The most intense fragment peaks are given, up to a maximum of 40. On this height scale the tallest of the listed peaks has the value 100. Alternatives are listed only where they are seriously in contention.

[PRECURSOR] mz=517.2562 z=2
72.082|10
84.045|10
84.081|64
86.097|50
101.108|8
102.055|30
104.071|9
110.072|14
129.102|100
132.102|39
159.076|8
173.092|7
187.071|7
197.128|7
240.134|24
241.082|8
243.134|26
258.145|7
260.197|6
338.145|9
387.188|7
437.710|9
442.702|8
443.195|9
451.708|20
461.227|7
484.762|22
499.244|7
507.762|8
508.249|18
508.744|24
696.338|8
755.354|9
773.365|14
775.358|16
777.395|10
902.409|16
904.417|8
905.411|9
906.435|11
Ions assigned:
y1+ +L: 132.102
y7+: 905.411
b2+ +KE: 258.145
b3+ +E: 387.188
b6+ +KEE: 773.365
b7+ +E: 902.409
b7++: 451.708
y2-H2O+: 243.134
b2-H2O+: 240.134
b6-H2O+: 755.354
b7-H2O++: 442.702
b7-NH3++: 443.195
a1+: 101.108
p-H2O++: 508.249
p-NH3++: 508.744
Imm-E-H2O: 84.045
Imm-K-NH3: 84.081
Imm-L/I: 86.097
Imm-E: 102.055
Best hit: KEEKEEEL, 50% / KEKEEEEL, 45%
More than one peptide fits the precursor and some of the fragments.
Neutral mass: 1032.498 Da

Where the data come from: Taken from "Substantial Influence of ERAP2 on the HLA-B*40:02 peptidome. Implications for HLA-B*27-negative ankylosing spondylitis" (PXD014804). The sample was taken from Homo sapiens. Sample conditions: strain: HMy2.C1R transfected with HLA-B*40:02; material: B lymphoblastoid cells; extract: HLA class I-bound peptides (W6/32 immunoaffinity, acid elution). Protease treatment was omitted before the peptides were measured. The spectra come from Q Exactive, and fragmentation was by HCD.